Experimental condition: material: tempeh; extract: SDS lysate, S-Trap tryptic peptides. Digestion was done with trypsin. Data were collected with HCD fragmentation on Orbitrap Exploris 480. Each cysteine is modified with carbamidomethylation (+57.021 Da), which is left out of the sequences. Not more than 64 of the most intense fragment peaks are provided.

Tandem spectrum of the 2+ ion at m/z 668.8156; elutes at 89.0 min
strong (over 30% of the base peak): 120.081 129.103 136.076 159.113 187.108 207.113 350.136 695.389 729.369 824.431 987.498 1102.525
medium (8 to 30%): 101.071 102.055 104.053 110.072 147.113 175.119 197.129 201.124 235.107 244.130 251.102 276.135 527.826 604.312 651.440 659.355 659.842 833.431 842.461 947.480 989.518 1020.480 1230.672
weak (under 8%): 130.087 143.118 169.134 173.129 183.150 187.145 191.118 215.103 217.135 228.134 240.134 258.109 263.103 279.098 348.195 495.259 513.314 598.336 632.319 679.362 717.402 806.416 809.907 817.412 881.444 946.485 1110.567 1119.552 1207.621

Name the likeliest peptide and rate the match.
SFDYEPFYLR (secure, 99%)

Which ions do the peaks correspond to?
y1 = 175.12; y4 = 598.34; y5 = 695.39; y5++ = 348.20; y6 = 824.43; y7 = 987.50; y8 = 1102.53; b2 = 235.11; b3 = 350.14; y6-H2O = 806.42; a2 = 207.11; int(DY-CO) = 251.10; int(FD) = 263.10; int(DY) = 279.10; E immonium = 102.06; F immonium = 120.08; Y immonium = 136.08